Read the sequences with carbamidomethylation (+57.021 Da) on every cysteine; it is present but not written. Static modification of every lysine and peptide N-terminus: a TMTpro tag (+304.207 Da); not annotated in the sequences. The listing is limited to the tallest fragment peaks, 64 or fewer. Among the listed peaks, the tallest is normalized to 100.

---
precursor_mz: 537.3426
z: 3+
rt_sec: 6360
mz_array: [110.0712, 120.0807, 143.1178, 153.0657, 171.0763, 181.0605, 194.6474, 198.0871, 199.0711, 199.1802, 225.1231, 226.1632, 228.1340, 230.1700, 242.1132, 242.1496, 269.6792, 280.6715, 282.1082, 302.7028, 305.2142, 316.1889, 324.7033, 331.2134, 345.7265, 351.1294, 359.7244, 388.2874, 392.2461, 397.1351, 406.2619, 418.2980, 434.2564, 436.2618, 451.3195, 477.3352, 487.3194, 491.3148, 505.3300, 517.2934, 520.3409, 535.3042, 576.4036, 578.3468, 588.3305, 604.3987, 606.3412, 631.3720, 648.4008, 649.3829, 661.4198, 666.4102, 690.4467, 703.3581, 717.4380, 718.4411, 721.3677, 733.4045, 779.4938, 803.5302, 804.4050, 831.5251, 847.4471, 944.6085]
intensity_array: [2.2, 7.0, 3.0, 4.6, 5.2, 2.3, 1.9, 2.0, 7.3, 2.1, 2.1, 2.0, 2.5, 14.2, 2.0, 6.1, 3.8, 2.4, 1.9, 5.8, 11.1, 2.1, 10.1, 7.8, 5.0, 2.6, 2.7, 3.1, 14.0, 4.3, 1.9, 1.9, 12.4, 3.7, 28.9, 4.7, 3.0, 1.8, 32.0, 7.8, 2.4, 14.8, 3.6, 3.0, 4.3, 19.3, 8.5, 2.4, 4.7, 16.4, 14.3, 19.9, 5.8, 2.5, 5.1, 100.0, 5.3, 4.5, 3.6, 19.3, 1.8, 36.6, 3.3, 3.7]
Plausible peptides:
  SLVGGLLQSK, probability 0.99
Formula: C60[13C]14H130N14[15N]4O20 | Error: -0.0 ppm | Matched intensity: 67% | Bonds covered: 9 of 9 | Protein's organism: Homo sapiens | Measured neutral mass: 1609.006 Da | Residues whose order the peaks leave open: none
Fragment matches: y(1)++ = 226.1632, int(GGL) = 228.1340, int(LQ) = 242.1496, y(2)++ = 269.6792, tag ion = 305.2142, y(3)-H2O++ = 324.7033, b(1) = 392.2461, y(1) = 451.3195, a(2) = 477.3352, b(2)-H2O = 487.3194, b(2) = 505.3300, y(2)-H2O = 520.3409, a(3) = 576.4036, b(3) = 604.3987, y(3)-H2O = 648.4008, y(3)-NH3 = 649.3829, b(4) = 661.4198, y(3) = 666.4102, a(5) = 690.4467, b(5) = 718.4411, y(4) = 779.4938, a(6) = 803.5302, b(6) = 831.5251, b(7) = 944.6085

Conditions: In terms of species, the sample is from Homo sapiens. Digestion protease: trypsin. Measured on Orbitrap Exploris 480 (HCD).